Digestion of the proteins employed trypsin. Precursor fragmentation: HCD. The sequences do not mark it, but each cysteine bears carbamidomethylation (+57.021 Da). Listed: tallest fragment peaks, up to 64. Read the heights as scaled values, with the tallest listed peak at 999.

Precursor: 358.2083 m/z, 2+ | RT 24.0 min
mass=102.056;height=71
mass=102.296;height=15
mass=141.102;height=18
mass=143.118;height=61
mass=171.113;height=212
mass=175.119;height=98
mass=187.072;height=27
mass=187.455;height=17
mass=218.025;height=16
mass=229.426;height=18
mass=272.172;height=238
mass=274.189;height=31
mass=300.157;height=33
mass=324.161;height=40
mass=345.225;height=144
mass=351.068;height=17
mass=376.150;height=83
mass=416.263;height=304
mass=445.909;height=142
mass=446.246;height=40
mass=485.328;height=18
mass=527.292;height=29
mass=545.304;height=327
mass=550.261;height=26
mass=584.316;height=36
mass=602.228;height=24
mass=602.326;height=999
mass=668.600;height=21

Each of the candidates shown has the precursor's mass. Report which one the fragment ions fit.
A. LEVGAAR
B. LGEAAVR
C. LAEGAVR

B. Totals of matched b and y ions: 2 for A, 8 for B and 4 for C.

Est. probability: 99%
Marked peaks: 175.119 y1 +R, 274.189 y2 +V, 345.225 y3 +A, 416.263 y4 +A, 545.304 y5 +E, 602.326 y6 +G, 171.113 b2 +LG, 300.157 b3 +E, 527.292 y5-H2O, 584.316 y6-H2O, 143.118 a2, 187.072 int GE, 102.056 imm E